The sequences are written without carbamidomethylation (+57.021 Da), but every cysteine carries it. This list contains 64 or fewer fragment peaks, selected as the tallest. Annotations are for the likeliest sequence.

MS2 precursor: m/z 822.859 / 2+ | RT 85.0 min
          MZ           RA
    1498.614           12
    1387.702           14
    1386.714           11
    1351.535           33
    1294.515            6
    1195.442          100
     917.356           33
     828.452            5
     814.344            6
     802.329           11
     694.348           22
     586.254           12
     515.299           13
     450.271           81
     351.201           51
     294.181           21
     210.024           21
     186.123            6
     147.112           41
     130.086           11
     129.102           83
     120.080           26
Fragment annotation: 147.112: y1 | 294.181: y2 | 351.201: y3 | 450.271: y4 | 586.254: b5 | 802.329: b7 | 917.356: b8 | 1195.442: b10 | 1294.515: b11 | 1351.535: b12 | 1498.614: b13 | 129.102: y1-H2O | 130.086: y1-NH3 | 814.344: precursor-NH3 2+ | 120.080: imm. F
Sequences that fit:
* RAENDTDDYDVGFK - 0.99
PTMs: none | Cleavages seen: 7 of 13 | Source protein: DUF481 domain-containing protein (PP_1357, Q88N59) | Residues: 136-149 | Protein's organism: Pseudomonas putida | Observed mass: 1643.703 Da

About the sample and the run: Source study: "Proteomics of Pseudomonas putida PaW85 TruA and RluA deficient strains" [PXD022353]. Origin (species): Pseudomonas putida KT2440. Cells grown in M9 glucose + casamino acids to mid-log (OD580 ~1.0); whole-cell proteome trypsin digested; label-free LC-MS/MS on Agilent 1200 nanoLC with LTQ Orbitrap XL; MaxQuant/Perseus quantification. The sample: strain: PaW85 (KT2440 isogenic); material: whole cells; genotype: rluA deletion; medium: M9 glucose + casamino acids; time: mid-log phase. Peptides were produced with trypsin as the protease. The peptides were measured on LTQ Orbitrap XL.